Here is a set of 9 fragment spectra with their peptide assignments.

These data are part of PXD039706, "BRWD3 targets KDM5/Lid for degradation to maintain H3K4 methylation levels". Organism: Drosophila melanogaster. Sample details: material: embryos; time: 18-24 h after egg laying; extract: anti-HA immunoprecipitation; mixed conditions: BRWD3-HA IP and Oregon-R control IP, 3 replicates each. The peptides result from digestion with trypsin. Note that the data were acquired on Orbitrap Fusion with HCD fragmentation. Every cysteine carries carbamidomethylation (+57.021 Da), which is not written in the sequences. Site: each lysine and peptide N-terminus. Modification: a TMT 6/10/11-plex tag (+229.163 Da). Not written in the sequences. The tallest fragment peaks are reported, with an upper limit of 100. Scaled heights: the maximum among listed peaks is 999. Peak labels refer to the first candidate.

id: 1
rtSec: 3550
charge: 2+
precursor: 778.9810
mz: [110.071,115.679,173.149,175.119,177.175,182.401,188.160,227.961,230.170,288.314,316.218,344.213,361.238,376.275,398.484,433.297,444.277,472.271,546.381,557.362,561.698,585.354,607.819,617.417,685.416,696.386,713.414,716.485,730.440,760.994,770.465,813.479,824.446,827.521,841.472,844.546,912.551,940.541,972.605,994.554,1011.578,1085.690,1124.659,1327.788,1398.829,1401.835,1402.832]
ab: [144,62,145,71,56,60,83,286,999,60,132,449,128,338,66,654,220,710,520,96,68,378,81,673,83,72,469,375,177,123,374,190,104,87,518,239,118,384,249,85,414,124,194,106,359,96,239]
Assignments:
y1 +K 376.275
y2 +G 433.297
y3 +L 546.381
y4 +A 617.417
y5 +V 716.485
y6 +Q 844.546
y7 +Q 972.605
y8 +L 1085.690
b1 +N 344.213
b2 +Q 472.271
b3 +L 585.354
b4 +Q 713.414
b5 +Q 841.472
b6 +V 940.541
b7 +A 1011.578
b8 +L 1124.659
y6-NH3 827.521
b4-NH3 696.386
b5-NH3 824.446
b7-NH3 994.554
a1 316.218
a2 444.277
a3 557.362
a4 685.416
a5 813.479
a6 912.551
prec-NH3++ 770.465
intact tag 230.170
Best hit: NQLQQVALGK
Chance of being right: 99%
Precursor error: +1.5 ppm | Bond coverage: 9 of 9 | Protein match: Phenylalanine--tRNA ligase alpha subunit (alpha-PheRS, Q9W3J5) | Species: Drosophila melanogaster | Measured neutral mass: 1555.947 Da | Residues whose order the peaks leave open: none

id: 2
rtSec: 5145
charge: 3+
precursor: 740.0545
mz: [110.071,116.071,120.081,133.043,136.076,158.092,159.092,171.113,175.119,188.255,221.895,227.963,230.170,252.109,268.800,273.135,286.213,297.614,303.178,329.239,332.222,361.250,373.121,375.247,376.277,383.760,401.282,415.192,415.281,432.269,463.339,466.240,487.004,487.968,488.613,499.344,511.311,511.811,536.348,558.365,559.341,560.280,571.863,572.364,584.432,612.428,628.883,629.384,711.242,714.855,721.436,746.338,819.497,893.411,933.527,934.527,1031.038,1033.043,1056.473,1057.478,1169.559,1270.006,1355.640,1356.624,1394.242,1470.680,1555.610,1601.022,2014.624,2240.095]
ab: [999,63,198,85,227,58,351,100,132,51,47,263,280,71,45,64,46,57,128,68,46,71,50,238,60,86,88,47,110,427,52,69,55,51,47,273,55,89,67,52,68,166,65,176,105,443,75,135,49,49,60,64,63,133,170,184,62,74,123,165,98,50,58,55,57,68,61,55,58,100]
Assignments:
y1 +R 175.119
y2 +Q 303.178
y4 +QE 560.280
y6 +AD 746.338
y7 +F 893.411
y8 +Y 1056.473
y9 +L 1169.559
y10 +W 1355.640
b1 +V 329.239
b3 +LG 499.344
b4 +L 612.428
b5++ +H 375.247
b6++ +N 432.269
y1-NH3 158.092
y3-NH3 415.192
a4 584.432
internal LG 171.113
internal HN 252.109
imm H 110.071
imm F 120.081
imm Y 136.076
imm W 159.092
intact tag 230.170
Best hit: VLGLHNWLYFADQEQR
Chance of being right: 90%
Precursor error: -5.3 ppm | Bond coverage: 12 of 15 | Protein match: Uridylate-specific endoribonuclease EndoU (EndoU, Q9VF14) | Species: Drosophila melanogaster | Measured neutral mass: 2217.142 Da | Residues whose order the peaks leave open: L2-G3, A11-D12, Q13-E14

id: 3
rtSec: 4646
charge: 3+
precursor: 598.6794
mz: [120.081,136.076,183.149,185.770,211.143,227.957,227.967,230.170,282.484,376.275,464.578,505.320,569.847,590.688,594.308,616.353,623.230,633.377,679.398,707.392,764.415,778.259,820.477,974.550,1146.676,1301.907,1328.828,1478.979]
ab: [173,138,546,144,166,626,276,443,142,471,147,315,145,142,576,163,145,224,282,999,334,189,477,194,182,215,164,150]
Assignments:
y1 +K 376.275
y2 +E 505.320
y3 +Q 633.377
y4 +M 764.415
y6 +PI 974.550
b3 +YNS 594.308
b4 +L 707.392
b5 +I 820.477
y3-NH3 616.353
a4 679.398
internal IP-CO 183.149
internal IP 211.143
imm Y 136.076
intact tag 230.170
Best hit: YNSLIPIMQEK
Chance of being right: 99%
Precursor error: +0.0 ppm | Bond coverage: 7 of 10 | Protein match: Transferrin 2 (Tsf2, Q9VTZ5) | Species: Drosophila melanogaster | Measured neutral mass: 1793.016 Da | Residues whose order the peaks leave open: Y1-S3, P6-I7

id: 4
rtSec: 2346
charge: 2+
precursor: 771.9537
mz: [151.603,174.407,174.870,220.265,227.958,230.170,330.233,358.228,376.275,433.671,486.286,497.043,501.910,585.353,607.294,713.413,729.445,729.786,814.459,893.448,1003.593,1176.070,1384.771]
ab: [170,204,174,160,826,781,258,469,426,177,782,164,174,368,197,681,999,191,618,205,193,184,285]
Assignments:
y1 +K 376.275
y5 729.445
b1 +Q 358.228
b2 +Q 486.286
b3 +V 585.353
b4 +Q 713.413
b5 +T 814.459
a1 330.233
intact tag 230.170
Best hit: QQVQTPQGAK
Chance of being right: 99%
Precursor error: -0.2 ppm | Bond coverage: 6 of 9 | Measured neutral mass: 1541.893 Da | Residues whose order the peaks leave open: P6-A9

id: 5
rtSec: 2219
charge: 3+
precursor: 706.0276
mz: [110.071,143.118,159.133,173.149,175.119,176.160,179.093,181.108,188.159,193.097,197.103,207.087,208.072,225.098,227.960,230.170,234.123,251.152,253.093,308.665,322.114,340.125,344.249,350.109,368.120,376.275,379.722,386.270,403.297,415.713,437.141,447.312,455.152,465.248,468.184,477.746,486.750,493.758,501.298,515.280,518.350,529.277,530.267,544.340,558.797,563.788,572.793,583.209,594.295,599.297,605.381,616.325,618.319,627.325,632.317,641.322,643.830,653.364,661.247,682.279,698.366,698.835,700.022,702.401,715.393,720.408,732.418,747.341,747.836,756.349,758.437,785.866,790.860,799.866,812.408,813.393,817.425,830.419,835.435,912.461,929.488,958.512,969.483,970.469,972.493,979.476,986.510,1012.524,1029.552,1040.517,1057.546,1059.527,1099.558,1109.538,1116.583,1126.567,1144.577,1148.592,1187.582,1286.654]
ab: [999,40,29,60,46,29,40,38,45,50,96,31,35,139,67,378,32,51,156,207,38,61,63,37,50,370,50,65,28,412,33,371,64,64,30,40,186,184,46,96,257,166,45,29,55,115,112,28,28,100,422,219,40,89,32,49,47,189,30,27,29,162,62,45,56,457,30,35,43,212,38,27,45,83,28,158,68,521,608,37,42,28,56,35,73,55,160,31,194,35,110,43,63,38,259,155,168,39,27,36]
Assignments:
y1 +K 376.275
y2 +A 447.312
y3 +A 518.350
y4 +S 605.381
y5 +D 720.408
y6 +D 835.435
y7 +H 972.493
y7++ 486.750
y8 +S 1059.527
y8++ 530.267
y10 +GA 1187.582
y10++ 594.295
y11 +V 1286.654
y11++ 643.830
b1 +R 386.270
b2 +D 501.298
b2++ 251.152
b3 +D 616.325
b3++ 308.665
b4 +V 715.393
b5 +D 830.419
b5++ 415.713
b6 +V 929.488
b6++ 465.248
b7 +G 986.510
b7++ 493.758
b8 +A 1057.546
b8++ 529.277
b9 +S 1144.577
b9++ 572.793
b10++ +H 641.322
b11++ +D 698.835
b12++ +D 756.349
b13++ +S 799.866
y5-H2O 702.401
y6-H2O 817.425
y7-H2O++ 477.746
b3-NH3 599.297
b4-NH3 698.366
b5-H2O 812.408
b5-NH3 813.393
b6-NH3 912.461
b7-NH3 969.483
b8-NH3 1040.517
b9-H2O 1126.567
b9-H2O++ 563.788
b10-H2O++ 632.317
b12-H2O++ 747.341
b12-NH3++ 747.836
b13-H2O++ 790.860
a7 958.512
a8 1029.552
a9 1116.583
prec-H2O+++ 700.022
internal SH-CO 197.103
internal SH-H2O 207.087
internal SH 225.098
internal HD 253.093
internal SHD-H2O 322.114
internal SHD 340.125
internal HDD 368.120
internal SHDD 455.152
imm H 110.071
intact tag 230.170
Best hit: RDDVDVGASHDDSAAK
Chance of being right: 99%
Precursor error: +0.5 ppm | Bond coverage: 15 of 15 | Protein match: Spectrin beta chain (beta-Spec, M9PF16) | Species: Drosophila melanogaster | Measured neutral mass: 2115.061 Da | Residues whose order the peaks leave open: none

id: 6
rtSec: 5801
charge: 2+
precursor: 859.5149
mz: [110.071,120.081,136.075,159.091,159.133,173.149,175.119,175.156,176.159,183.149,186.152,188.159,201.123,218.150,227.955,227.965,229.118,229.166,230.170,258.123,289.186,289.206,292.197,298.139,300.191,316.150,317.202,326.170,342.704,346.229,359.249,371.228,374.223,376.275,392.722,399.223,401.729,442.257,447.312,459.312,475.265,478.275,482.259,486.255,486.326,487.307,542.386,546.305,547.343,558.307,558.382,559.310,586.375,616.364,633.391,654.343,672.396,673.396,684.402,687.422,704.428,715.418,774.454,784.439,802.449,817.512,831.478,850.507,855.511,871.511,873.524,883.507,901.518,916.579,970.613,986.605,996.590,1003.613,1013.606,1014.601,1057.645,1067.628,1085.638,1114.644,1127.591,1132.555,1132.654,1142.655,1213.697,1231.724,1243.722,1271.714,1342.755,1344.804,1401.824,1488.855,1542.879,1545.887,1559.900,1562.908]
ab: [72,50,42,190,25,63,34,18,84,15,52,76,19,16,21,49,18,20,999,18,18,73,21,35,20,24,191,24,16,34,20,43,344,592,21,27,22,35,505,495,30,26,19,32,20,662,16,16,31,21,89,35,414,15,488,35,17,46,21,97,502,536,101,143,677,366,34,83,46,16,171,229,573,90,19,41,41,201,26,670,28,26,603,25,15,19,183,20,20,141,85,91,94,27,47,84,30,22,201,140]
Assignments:
y1 +K 376.275
y2 +A 447.312
y3 +W 633.391
y4 +A 704.428
y5 +L 817.512
y6 +V 916.579
y7 +S 1003.613
y8 +E 1132.654
y9 +V 1231.724
y9++ 616.364
y10 +I 1344.804
y11 +G 1401.824
b1 +S 317.202
b2 +G 374.223
b3 +I 487.307
b4 +V 586.375
b5 +E 715.418
b6 +S 802.449
b7 +V 901.518
b8 +L 1014.601
b9 +A 1085.638
b10 +W 1271.714
b11 +A 1342.755
y1-NH3 359.249
y8-H2O 1114.644
b6-H2O 784.439
b7-H2O 883.507
b8-H2O 996.590
b9-H2O 1067.628
a1 289.206
a2 346.229
a3 459.312
a4 558.382
a5 687.422
a6 774.454
a7 873.524
a8 986.605
a9 1057.645
a10 1243.722
prec-H2O++ 850.507
internal VE-CO 201.123
internal VE 229.118
internal AW 258.123
internal VES-H2O 298.139
internal SVL 300.191
internal VES 316.150
internal SVLA 371.228
internal GIVE 399.223
imm W 159.091
intact tag 230.170
Best hit: SGIVESVLAWAK
Chance of being right: 99%
Precursor error: -1.6 ppm | Bond coverage: 11 of 11 | Protein match: DNA topoisomerase 2 (Top2, P15348) | Species: Drosophila melanogaster | Measured neutral mass: 1717.015 Da | Residues whose order the peaks leave open: none

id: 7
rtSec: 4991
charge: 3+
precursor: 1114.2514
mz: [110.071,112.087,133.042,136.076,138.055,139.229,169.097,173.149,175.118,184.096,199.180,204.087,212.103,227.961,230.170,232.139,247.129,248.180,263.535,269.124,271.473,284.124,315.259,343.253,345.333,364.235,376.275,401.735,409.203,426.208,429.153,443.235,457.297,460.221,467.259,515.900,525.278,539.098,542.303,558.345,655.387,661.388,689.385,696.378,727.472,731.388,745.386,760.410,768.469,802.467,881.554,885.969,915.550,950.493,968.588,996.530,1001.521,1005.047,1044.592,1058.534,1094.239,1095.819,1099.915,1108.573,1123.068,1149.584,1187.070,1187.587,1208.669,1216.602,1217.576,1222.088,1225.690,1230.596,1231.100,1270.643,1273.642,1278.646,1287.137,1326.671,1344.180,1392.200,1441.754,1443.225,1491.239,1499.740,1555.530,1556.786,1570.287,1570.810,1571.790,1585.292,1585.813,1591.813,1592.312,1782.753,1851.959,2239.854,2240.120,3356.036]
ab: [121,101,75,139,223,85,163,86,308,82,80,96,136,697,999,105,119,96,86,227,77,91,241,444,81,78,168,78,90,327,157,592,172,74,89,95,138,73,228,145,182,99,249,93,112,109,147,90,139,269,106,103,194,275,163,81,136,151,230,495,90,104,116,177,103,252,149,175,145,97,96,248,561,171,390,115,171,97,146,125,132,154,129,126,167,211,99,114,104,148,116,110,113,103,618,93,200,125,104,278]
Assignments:
y1 +R 175.118
y2 +G 232.139
y4 +PN 443.235
y5 +V 542.303
y6 +I 655.387
y7 +I 768.469
y8 +L 881.554
y9 +S 968.588
y11 +QE 1225.690
y13 +TD 1441.754
y14 +E 1570.810
y17 +PAL 1851.959
y23++ 1326.671
y24++ +M 1392.200
y26++ +NT 1499.740
b1 +L 343.253
b2 +N 457.297
b3 +T 558.345
b4 +M 689.385
b5 +L 802.467
b6 +L 915.550
b7 +E 1044.592
b10++ +CER 745.386
b13++ +PAL 885.969
b14++ +E 950.493
b16++ +TD 1058.534
b18++ +QE 1187.070
b19++ +S 1230.596
b20++ +L 1287.137
y4-NH3 426.208
y5-NH3 525.278
y11-NH3 1208.669
y26-NH3++ 1491.239
b8-NH3 1187.587
b19-NH3++ 1222.088
a1 315.259
a4 661.388
prec-NH3+++ 1108.573
internal PA 169.097
internal PN 212.103
internal PNG 269.124
internal NTML 460.221
imm R-NH3 112.087
imm C(cam) 133.042
intact tag 230.170
b19++ 13C 1231.100
Best hit: LNTMLLECERPALETDQESLIIVPNGR
Chance of being right: 99%
Precursor error: -1.4 ppm | Bond coverage: 19 of 26 | Protein match: Anillin (scra, Q9V4P1) | Species: Drosophila melanogaster | Measured neutral mass: 3339.732 Da | Residues whose order the peaks leave open: C8-R10, P11-L13, T15-D16, Q17-E18, P24-N25

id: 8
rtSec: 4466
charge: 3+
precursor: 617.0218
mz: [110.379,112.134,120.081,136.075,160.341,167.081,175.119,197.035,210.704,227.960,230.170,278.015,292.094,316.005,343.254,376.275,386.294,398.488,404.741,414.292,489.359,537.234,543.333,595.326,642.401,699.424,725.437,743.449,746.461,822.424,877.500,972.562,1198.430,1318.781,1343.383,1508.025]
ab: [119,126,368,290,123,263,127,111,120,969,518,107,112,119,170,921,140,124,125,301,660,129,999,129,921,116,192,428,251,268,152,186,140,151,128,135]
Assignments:
y1 +K 376.275
y2 +I 489.359
y4 +QE 746.461
y5 +M 877.500
b1 +L 343.254
b2 +A 414.292
b3 +E 543.333
b4 +V 642.401
b5 +T 743.449
b7 +TQ 972.562
y8-H2O++ 595.326
b5-H2O 725.437
a2 386.294
intact tag 230.170
Best hit: LAEVTTQMQEIK
Chance of being right: 99%
Precursor error: +0.2 ppm | Bond coverage: 9 of 11 | Measured neutral mass: 1848.044 Da | Residues whose order the peaks leave open: T6-Q7, Q9-E10

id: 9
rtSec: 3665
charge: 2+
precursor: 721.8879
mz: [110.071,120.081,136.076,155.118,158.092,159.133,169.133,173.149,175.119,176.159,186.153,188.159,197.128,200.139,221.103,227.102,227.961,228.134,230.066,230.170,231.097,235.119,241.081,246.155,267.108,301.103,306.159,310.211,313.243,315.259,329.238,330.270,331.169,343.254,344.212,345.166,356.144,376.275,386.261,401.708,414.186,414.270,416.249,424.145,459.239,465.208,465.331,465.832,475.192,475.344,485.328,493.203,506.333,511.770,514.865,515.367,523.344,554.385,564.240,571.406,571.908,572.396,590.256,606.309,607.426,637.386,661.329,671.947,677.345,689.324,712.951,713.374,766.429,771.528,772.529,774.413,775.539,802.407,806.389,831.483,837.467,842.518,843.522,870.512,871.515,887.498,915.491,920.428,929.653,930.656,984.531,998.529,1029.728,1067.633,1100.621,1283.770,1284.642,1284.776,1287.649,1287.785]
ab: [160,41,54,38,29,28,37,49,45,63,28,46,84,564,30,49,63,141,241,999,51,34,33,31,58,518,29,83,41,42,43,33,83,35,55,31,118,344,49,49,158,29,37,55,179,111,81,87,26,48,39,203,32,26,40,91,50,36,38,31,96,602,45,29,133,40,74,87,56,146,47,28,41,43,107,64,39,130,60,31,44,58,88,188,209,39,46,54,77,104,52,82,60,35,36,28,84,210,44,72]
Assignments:
y1 +K 376.275
y2 +F 523.344
y3 +N 637.386
y4 +E 766.429
y5 +A 837.467
y6 +F 984.531
b1 +N 344.212
b2 +D 459.239
b3 +F 606.309
b4 +A 677.345
b5 +E 806.389
b6 +N 920.428
prec-NH3++ 713.374
imm F 120.081
intact tag 230.170
Best hit: NDFAENFK
Chance of being right: 90%
Precursor error: +0.4 ppm | Bond coverage: 7 of 7 | Protein match: GH15225p (Ulp1, Q9VWK5) | Species: Drosophila melanogaster | Measured neutral mass: 1441.761 Da | Residues whose order the peaks leave open: none